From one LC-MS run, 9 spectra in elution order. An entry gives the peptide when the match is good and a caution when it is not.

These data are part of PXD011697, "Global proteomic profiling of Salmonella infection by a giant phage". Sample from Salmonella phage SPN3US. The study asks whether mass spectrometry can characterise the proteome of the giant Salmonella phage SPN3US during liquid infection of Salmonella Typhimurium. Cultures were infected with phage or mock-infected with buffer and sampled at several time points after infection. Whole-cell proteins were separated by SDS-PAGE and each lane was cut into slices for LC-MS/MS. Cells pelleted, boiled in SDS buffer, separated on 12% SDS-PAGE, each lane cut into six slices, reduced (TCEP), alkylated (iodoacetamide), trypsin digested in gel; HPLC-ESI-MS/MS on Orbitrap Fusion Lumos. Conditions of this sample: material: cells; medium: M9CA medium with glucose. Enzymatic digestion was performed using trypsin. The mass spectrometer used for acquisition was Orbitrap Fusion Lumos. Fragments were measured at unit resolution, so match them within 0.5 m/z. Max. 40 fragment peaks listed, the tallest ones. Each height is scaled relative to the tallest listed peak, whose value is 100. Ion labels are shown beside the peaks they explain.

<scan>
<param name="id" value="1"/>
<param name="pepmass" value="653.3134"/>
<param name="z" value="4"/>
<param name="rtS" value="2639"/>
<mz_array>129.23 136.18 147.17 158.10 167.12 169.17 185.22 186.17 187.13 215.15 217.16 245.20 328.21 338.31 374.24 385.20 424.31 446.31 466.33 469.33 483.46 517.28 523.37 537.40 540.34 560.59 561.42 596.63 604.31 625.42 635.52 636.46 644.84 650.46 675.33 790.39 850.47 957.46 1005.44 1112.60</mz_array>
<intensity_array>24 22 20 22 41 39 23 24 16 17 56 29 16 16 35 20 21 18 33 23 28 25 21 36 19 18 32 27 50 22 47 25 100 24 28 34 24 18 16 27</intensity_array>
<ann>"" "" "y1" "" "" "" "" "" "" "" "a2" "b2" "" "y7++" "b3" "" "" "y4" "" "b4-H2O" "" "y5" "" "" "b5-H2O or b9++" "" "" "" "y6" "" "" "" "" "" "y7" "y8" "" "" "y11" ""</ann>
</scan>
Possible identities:
1. LMEIAQQQHAQQQAGSADASANNAK, fairly high
Modified residues: none; Calculated monoisotopic mass: 2609.2252 Da; Intensity explained: 33%; Neutral mass: 2609.224 Da

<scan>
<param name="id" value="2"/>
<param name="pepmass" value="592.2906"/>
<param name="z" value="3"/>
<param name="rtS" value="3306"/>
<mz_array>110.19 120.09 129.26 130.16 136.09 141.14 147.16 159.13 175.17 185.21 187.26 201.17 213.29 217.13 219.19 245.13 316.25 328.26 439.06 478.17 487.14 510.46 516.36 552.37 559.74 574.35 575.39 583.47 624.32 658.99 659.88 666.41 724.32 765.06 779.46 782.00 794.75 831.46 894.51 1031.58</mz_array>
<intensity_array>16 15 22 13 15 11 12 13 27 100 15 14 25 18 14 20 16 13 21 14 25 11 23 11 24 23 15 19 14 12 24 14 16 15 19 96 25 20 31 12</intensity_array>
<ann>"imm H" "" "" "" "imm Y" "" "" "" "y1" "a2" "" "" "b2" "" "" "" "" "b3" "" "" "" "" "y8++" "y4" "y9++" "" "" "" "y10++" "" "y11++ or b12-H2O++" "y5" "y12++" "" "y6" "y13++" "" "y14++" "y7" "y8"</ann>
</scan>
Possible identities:
1. LVDEAESHDLNLTYR, high
Modified residues: none; Calculated monoisotopic mass: 1773.8533 Da; Intensity explained: 58%; Neutral mass: 1773.850 Da

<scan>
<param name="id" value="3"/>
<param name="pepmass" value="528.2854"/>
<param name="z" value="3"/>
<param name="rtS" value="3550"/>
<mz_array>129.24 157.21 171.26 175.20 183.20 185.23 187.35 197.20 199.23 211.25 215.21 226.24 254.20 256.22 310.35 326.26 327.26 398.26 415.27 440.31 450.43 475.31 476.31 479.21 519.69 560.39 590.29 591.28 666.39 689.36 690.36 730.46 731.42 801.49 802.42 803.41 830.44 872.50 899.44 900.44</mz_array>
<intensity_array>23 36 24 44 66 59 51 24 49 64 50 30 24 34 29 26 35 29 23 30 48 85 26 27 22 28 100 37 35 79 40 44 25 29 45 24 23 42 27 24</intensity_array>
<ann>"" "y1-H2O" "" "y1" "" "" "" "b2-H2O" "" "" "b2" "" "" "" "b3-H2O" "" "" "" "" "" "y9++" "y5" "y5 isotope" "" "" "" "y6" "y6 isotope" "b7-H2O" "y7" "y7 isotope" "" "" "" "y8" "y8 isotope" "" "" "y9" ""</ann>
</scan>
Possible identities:
1. ITLGTPTPIVDGGADR, fairly high
Modified residues: none; Calculated monoisotopic mass: 1581.8362 Da; Intensity explained: 47%; Species: Salmonella phage; Neutral mass: 1581.834 Da

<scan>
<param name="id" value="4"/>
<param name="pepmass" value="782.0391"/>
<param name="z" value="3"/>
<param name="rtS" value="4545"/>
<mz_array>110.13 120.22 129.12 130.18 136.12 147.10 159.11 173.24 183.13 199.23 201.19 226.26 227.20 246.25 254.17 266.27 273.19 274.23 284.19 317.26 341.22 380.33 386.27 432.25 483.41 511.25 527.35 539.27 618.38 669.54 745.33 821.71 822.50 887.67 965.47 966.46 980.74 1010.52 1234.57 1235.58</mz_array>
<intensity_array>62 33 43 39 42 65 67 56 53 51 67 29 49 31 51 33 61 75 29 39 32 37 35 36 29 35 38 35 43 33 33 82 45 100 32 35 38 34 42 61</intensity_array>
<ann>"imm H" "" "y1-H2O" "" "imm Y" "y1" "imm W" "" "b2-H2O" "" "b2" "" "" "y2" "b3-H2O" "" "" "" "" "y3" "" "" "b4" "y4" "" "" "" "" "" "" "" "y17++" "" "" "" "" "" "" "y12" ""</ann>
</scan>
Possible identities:
1. LSANWMAAAGHPGEDAGLYDAVK, fairly high
Modified residues: none; Calculated monoisotopic mass: 2343.0954 Da; Intensity explained: 39%; Neutral mass: 2343.095 Da

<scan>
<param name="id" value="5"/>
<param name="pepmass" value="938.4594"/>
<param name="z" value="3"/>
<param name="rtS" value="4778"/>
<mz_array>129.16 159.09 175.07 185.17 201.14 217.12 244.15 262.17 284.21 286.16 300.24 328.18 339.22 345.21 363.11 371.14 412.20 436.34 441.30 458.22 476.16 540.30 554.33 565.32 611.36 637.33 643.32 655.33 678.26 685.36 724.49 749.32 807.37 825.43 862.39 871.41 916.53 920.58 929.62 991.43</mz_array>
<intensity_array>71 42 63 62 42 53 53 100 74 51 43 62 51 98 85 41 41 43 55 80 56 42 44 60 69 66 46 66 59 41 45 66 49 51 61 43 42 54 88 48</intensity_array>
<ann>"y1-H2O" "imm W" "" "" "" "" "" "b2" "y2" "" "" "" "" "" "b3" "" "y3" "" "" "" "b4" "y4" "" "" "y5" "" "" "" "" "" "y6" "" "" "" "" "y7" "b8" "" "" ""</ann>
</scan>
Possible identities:
1. M[Oxidation]NTILAQQIANEGGVEAWM[Oxidation]IAQQHK, fairly high
Modified residues: oxidation on M1 and oxidation on M19; Calculated monoisotopic mass: 2812.3636 Da; Intensity explained: 31%; Neutral mass: 2812.356 Da

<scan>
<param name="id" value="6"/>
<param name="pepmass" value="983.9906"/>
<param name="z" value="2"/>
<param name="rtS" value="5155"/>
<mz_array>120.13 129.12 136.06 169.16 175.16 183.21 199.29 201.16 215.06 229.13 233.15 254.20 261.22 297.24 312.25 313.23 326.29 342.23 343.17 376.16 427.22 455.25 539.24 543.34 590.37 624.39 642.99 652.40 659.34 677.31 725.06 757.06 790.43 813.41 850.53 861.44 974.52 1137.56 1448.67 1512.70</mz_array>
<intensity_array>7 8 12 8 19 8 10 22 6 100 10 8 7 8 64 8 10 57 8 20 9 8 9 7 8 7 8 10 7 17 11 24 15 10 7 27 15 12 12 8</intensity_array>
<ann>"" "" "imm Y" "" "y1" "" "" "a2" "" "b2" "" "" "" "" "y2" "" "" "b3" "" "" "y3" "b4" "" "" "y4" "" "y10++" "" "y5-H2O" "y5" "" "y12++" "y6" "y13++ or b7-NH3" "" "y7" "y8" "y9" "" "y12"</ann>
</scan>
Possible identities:
1. VEILPMM[Oxidation]YLALSYDHR, low
2. VEILPM[Oxidation]MYLALSYDHR, low
Neutral mass: 1965.967 Da

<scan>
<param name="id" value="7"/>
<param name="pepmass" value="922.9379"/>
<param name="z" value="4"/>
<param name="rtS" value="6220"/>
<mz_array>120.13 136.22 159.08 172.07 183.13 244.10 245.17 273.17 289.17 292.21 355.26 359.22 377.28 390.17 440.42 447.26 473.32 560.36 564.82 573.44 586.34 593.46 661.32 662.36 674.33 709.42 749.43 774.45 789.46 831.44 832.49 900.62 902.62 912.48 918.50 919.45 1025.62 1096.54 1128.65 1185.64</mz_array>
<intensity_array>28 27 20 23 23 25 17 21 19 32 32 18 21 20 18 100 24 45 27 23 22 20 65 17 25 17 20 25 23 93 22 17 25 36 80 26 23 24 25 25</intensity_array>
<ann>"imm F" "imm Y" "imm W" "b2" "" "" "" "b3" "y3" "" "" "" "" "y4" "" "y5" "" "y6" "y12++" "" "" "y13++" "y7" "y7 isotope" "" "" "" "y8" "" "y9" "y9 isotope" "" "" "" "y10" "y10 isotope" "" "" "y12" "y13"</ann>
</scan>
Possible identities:
1. GNTPEQVPEHMASLWGDYTFNEGPLSGLTLGTGGR, fairly high
Modified residues: none; Calculated monoisotopic mass: 3687.7264 Da; Intensity explained: 61%; Neutral mass: 3687.722 Da

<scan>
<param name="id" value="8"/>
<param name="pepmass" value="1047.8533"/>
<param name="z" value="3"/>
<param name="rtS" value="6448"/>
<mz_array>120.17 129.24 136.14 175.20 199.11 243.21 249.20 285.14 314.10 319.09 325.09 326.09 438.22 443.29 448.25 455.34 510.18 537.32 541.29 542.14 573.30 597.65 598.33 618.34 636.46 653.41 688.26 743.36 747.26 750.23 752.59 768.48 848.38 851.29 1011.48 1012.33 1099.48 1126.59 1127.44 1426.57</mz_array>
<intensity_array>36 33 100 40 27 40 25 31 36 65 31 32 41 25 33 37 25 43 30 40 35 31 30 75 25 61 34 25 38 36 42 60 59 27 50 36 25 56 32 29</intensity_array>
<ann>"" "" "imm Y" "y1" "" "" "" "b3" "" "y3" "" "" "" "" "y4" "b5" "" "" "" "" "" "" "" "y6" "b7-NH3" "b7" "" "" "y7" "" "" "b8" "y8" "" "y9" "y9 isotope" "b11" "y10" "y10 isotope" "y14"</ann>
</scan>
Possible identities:
1. QGVGLVVDPM[Oxidation]SLQYLVGGSVDYTEGLEGSR, high
Modified residues: oxidation on M10; Calculated monoisotopic mass: 3140.5336 Da; Intensity explained: 54%; Neutral mass: 3140.538 Da

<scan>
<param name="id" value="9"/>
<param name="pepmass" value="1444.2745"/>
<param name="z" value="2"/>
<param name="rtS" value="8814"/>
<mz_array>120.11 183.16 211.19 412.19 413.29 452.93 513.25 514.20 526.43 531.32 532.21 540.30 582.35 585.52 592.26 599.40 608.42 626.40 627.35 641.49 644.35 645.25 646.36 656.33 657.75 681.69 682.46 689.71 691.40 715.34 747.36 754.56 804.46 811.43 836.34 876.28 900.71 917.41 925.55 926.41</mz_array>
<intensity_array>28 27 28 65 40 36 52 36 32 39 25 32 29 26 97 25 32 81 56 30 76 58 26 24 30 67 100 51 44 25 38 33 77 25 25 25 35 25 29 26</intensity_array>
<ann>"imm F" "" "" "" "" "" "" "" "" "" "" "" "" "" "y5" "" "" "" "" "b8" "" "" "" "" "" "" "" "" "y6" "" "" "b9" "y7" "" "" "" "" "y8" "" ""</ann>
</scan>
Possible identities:
1. IIGSGVGGITETDATLAAASNAILVGFNVR, low
Neutral mass: 2886.534 Da